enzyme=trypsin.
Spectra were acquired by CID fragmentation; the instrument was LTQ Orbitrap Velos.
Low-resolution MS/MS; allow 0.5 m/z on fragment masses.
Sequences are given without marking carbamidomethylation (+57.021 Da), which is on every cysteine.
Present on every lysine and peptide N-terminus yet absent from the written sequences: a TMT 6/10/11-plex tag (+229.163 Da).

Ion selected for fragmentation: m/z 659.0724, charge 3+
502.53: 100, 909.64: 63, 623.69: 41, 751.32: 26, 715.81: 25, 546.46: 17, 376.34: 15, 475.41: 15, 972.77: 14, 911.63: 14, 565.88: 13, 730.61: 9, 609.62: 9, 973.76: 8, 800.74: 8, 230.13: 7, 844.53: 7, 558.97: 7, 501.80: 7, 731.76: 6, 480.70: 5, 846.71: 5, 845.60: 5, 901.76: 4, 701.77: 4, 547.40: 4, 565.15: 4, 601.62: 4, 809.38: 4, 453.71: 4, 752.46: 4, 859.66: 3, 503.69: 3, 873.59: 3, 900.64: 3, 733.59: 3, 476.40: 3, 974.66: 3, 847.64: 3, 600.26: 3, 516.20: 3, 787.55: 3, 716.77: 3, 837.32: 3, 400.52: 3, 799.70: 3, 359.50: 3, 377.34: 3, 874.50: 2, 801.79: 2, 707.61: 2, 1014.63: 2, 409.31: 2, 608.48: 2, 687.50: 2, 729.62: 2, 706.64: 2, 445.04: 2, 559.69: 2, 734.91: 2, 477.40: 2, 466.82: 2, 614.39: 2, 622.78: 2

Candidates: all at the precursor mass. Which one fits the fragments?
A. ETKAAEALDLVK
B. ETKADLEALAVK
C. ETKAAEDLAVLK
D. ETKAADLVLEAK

B = ETKADLEALAVK.

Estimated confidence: 99%
Interpreted peaks: y1 = 376.34, y1 isotope = 377.34, b3²⁺ = 409.31, y2 = 475.41, y2 isotope = 476.40, b5²⁺ = 502.53, y3 = 546.46, y3 isotope = 547.40, b6²⁺ = 558.97, b7²⁺ = 623.69, b9²⁺ = 715.81, y5 = 730.61, b10²⁺ = 751.32, y6 = 859.66, y7 = 972.77, y7 isotope = 973.76